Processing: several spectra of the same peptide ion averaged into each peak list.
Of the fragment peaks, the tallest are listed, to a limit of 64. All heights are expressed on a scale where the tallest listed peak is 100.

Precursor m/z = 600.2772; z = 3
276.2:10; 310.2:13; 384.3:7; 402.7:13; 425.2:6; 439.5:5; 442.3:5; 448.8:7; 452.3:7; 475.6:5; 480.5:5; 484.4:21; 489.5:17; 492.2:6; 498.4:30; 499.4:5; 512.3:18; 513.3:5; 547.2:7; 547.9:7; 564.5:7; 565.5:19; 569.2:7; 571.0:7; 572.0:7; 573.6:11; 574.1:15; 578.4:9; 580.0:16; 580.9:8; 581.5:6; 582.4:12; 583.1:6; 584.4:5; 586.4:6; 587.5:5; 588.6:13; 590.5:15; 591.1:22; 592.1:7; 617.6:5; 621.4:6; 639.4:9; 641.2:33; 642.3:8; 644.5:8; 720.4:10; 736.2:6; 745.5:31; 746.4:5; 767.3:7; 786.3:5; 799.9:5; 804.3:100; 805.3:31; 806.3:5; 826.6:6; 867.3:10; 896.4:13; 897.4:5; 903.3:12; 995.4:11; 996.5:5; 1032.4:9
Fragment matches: 310.2 -> y2 | 425.2 -> y3 | 512.3 -> y4 | 641.2 -> y5 | 804.3 -> y6 | 402.7 -> y6++ | 903.3 -> y7 | 452.3 -> y7++ | 1032.4 -> y8 | 276.2 -> b2 | 492.2 -> b4 | 639.4 -> b5 | 767.3 -> b6 | 896.4 -> b7 | 448.8 -> b7++ | 995.4 -> b8 | 498.4 -> b8++ | 580.0 -> b9++ | 644.5 -> b10++ | 745.5 -> b12++ | 786.3 -> y6-H2O | 489.5 -> b8-H2O++ | 513.3 -> y4 13C | 642.3 -> y5 13C | 805.3 -> y6 13C | 897.4 -> b7 13C | 996.5 -> b8 13C
Interpretation: FKDTFQEVYESDYK, near certain
Modified residues: none; Elemental formula: C83H115N17O28; From protein: Probable isocitrate dehydrogenase [NADP], mitochondrial (idp1, O14254); Species: Schizosaccharomyces pombe; Order not fixed by the main ion series: F1-K2, D3-T4, Y13-K14

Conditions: Organism: Schizosaccharomyces pombe. The fragmentation method was CID. Fragment masses are of low resolution, good to about 0.5 m/z.